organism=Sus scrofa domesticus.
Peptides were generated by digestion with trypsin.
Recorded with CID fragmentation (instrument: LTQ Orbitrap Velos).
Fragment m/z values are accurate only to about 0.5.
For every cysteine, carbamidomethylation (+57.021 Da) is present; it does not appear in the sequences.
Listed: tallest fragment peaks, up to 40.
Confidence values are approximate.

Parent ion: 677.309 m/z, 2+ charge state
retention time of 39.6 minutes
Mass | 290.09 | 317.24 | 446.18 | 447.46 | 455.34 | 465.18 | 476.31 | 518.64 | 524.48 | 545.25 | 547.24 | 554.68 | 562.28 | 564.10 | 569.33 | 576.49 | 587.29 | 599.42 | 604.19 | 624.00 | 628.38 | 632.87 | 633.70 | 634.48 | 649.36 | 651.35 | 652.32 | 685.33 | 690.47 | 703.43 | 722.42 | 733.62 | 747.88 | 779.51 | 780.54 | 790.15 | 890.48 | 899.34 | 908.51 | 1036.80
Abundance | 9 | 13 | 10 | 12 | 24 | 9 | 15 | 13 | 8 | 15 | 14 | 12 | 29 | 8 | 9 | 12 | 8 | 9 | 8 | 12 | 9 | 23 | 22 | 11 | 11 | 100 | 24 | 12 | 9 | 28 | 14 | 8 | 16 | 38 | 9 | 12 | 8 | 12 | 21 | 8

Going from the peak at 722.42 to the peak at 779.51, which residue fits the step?
Subtraction gives 57.09, which matches the residue mass of glycine (G) (57.02).

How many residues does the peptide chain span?
Residue count: 13.

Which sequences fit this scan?
VGCEEGAPVHLDA, secure

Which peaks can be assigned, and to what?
{"b3": 317.24, "b4": 446.18, "y4": 455.34, "a5": 547.24, "y11²⁺": 599.42, "y6": 651.35, "y6 isotope": 652.32, "b7-H2O": 685.33, "b7": 703.43, "y7": 722.42, "y8": 779.51, "y8 isotope": 780.54, "y9-H2O": 890.48, "b9": 899.34, "y9": 908.51, "b10": 1036.80}

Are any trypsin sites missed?
No missed cleavages.

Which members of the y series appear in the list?
y4, y6, y7, y8, y9 and y11.